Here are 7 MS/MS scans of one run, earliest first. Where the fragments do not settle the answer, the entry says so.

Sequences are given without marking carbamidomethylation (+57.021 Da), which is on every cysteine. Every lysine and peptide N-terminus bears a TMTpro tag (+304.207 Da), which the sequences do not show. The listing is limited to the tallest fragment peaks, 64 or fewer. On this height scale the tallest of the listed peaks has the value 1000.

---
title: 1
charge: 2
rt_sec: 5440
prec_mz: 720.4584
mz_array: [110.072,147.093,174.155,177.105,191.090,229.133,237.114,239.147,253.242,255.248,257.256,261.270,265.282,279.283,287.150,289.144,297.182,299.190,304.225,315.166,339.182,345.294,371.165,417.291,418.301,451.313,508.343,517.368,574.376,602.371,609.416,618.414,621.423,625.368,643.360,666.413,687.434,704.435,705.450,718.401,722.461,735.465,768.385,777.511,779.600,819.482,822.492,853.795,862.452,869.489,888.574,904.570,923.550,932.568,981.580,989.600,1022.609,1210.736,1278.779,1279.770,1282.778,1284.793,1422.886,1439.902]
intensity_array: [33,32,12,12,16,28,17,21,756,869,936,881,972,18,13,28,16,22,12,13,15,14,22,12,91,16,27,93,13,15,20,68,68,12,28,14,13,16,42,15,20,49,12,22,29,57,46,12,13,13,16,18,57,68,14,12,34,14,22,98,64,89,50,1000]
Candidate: IVTSNLGK
Reliability: strong
Fragment assignments: 418.301 = b1+; 451.313 = y1+; 508.343 = y2+; 517.368 = b2+; 618.414 = b3+; 621.423 = y3+; 687.434 = b4-H2O+; 705.450 = b4+; 735.465 = y4+; 819.482 = b5+; 822.492 = y5+; 923.550 = y6+; 932.568 = b6+; 989.600 = b7+; 1022.609 = y7+; 1439.902 = parent+

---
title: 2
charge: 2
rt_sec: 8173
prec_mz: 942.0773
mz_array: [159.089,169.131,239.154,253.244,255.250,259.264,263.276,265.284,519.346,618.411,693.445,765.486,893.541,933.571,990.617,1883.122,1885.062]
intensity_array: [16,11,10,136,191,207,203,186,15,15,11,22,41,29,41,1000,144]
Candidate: TLVFQPVTELK
Reliability: strong
Fragment assignments: 519.346 = b2+; 618.411 = b3+; 693.445 = y3+; 765.486 = b4+; 893.541 = b5+; 933.571 = parent-NH3++; 990.617 = y6+

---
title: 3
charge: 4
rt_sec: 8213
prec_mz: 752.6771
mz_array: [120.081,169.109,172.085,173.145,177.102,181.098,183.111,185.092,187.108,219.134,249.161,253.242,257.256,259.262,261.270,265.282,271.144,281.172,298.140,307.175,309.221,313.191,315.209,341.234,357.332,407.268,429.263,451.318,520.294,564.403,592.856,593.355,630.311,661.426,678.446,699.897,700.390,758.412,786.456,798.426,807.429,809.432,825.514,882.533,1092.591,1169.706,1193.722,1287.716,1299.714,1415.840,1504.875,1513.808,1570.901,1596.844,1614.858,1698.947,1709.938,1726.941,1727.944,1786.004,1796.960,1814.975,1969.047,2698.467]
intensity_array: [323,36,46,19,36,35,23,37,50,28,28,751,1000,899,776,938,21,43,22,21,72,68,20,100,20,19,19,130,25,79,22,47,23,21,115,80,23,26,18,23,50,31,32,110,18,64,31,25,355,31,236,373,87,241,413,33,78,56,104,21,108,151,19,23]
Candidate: KFNGEDVDTISPTLGFNIK
Reliability: very strong
Fragment assignments: 120.081 = imm F; 451.318 = y1+; 564.403 = y2+; 661.426 = y3-NH3+; 678.446 = y3+; 699.897 = b7++; 825.514 = y4+; 882.533 = y5+; 1193.722 = y8+; 1299.714 = b6+; 1513.808 = b8+; 1596.844 = b9-H2O+; 1614.858 = b9+; 1709.938 = b10-H2O+; 1727.944 = b10+; 1796.960 = b11-H2O+; 1814.975 = b11+

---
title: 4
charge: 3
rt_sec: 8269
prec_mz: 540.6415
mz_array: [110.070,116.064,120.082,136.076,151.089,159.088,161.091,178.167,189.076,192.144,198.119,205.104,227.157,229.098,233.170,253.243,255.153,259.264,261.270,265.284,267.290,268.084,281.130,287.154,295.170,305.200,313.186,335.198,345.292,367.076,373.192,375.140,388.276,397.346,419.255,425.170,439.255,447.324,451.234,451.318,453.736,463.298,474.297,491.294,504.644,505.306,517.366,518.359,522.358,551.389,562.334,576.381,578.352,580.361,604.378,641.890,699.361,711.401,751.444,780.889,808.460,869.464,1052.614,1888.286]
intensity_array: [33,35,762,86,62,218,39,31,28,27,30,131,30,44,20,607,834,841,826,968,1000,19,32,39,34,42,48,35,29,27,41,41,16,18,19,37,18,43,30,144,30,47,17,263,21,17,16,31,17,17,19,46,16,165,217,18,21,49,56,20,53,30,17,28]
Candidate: WLFGTMEK
Reliability: very strong
Fragment assignments: 120.082 = imm F; 451.318 = y1+; 463.298 = a1+; 491.294 = b1+; 576.381 = a2+; 580.361 = y2+; 604.378 = b2+; 711.401 = y3+; 751.444 = b3+; 808.460 = b4+; 869.464 = y5+

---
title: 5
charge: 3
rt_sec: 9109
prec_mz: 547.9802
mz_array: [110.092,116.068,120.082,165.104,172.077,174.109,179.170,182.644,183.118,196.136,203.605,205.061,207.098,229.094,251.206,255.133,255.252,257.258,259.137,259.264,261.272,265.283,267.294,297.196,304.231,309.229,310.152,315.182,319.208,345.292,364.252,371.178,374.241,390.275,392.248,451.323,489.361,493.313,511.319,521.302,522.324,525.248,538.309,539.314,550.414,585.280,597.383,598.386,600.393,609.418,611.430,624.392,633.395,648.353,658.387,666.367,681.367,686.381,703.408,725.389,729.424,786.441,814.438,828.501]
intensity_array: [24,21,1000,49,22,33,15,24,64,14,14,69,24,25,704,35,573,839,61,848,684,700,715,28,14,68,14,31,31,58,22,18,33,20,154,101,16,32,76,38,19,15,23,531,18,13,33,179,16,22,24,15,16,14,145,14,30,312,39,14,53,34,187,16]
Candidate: SFFQVMFK
Reliability: very strong
Fragment assignments: 120.082 = imm F; 364.252 = a1+; 392.248 = b1+; 451.323 = y1+; 511.319 = a2+; 521.302 = b2-H2O+; 539.314 = b2+; 598.386 = y2+; 658.387 = a3+; 686.381 = b3+; 729.424 = y3+; 786.441 = a4+; 814.438 = b4+; 828.501 = y4+

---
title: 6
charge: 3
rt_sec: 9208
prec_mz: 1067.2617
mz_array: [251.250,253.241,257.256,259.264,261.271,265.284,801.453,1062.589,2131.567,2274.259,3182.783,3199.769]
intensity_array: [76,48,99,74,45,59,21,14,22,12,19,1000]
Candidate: NNFFVEKNPTIVNFPITNVDLR
Reliability: weak
Fragment assignments: 801.453 = b8++; 2274.259 = y17+; 3199.769 = parent+

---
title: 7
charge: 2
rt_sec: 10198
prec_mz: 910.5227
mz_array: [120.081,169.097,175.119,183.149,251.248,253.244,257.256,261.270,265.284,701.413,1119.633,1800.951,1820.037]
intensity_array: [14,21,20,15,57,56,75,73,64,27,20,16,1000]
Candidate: GPLEPALQFLFQR
Reliability: weak
Fragment assignments: 120.081 = imm F; 175.119 = y1+; 701.413 = b4+; 1119.633 = y9+; 1820.037 = parent+

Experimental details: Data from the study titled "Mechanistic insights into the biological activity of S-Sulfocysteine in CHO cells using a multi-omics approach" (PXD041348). The sample originates from Cricetulus griseus. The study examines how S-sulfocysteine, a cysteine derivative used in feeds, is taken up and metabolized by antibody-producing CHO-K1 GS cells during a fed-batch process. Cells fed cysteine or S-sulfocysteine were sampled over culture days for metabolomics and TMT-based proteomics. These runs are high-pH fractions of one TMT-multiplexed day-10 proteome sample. Conditions of this sample: run type: fraction series; strain: CHO-K1 GS; material: cells; extract: tryptic peptides, high pH reversed-phase fraction; fraction: fraction 4. The digestion used trypsin. Measurements were performed with timsTOF Pro as the instrument.